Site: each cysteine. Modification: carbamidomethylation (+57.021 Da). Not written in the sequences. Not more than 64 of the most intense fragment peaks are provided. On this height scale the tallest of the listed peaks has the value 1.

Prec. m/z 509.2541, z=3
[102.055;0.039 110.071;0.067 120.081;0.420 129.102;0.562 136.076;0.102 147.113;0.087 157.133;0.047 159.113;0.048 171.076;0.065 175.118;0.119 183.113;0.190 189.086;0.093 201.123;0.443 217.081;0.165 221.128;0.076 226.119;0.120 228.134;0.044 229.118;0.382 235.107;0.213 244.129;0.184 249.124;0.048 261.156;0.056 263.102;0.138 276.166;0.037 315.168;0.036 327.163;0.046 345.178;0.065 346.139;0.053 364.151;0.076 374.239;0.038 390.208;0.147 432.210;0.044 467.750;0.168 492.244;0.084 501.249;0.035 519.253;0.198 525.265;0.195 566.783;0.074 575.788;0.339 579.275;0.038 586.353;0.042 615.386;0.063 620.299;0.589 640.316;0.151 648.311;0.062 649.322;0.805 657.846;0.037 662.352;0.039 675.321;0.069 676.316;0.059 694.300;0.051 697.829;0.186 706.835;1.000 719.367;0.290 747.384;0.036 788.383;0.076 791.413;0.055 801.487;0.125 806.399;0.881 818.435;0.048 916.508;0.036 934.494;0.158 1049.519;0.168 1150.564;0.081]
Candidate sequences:
1) IDFTDKSVTENTR	high, 99%
PTMs: none
Backbone bonds with an ion: 12 of 12
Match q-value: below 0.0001
Neutral mass: 1524.740 Da
What each peak is: 706.835 is y12^2+; 806.399 is y7; 649.322 is y11^2+; 620.299 is y5; 201.123 is a2; 120.081 is immonium F; 229.118 is b2; 575.788 is y10^2+; 719.367 is y6; 235.107 is DF-CO internal; 519.253 is y4; 525.265 is y9^2+; 697.829 is y12-H2O^2+; 244.129 is DK internal; 1049.519 is y9; 467.750 is y8^2+; 217.081 is TD internal; 934.494 is y8; 640.316 is y11-H2O^2+; 390.208 is y3; 263.102 is DF internal; 175.118 is y1; 189.086 is TD-CO internal; 492.244 is FTDK internal; 1150.564 is y10; 221.128 is FT-CO internal; 364.151 is DFT internal; 788.383 is y7-H2O; 566.783 is y10-H2O^2+; 345.178 is TDK internal; 676.316 is b12^2+; 346.139 is DFT-H2O internal; 249.124 is FT internal; 327.163 is TDK-H2O internal; 432.210 is TDKS internal; 102.055 is immonium E; 276.166 is y2

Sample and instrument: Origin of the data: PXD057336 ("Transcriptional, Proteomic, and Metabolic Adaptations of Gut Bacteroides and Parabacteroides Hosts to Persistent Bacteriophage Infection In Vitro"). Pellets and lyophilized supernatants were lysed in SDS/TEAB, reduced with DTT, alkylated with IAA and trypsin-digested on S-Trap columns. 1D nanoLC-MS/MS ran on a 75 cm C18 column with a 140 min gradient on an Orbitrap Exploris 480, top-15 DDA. Digest: trypsin. Acquisition details: instrument Orbitrap Exploris 480, fragmentation HCD.